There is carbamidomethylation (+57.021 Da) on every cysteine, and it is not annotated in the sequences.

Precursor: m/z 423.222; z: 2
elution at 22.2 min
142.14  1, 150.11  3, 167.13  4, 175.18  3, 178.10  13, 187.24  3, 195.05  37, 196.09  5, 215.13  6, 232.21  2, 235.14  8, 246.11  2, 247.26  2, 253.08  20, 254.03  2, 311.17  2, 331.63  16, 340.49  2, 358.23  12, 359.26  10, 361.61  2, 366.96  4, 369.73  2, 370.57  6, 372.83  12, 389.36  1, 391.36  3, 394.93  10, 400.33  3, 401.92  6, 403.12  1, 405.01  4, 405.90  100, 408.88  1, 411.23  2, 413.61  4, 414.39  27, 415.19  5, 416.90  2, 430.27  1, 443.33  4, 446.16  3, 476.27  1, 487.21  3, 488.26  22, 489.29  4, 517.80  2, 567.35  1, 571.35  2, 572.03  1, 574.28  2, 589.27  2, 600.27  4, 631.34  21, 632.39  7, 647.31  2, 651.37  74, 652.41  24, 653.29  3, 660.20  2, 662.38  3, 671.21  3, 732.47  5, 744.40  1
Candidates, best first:
1. GHYELAR (firm)
Mods: none
Monoisotopic mass: 844.4192 Da
Explained intensity: 46%
Cleavages seen: 6 of 6
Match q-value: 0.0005
Order not shown by the fragments: none
Assigned peaks:
651.37,y5+
195.05,b2+
414.39,parent-H2O++
652.41,y5+ isotope
488.26,y4+
178.10,b2-NH3+
358.23,b3+
359.26,y3+
394.93,y6++
600.27,b5+
489.29,y4+ isotope
167.13,a2+
487.21,b4+
175.18,y1+
671.21,b6+
246.11,y2+

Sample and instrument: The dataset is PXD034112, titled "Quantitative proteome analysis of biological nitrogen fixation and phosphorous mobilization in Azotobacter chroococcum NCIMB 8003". Sample conditions: organism: Azotobacter chroococcum; strain: NCIMB 8003; material: cells. Protease: trypsin. Fragmentation was carried out by CID, with Orbitrap Fusion as the instrument. Fragments were measured at unit resolution, so match them within 0.5 m/z.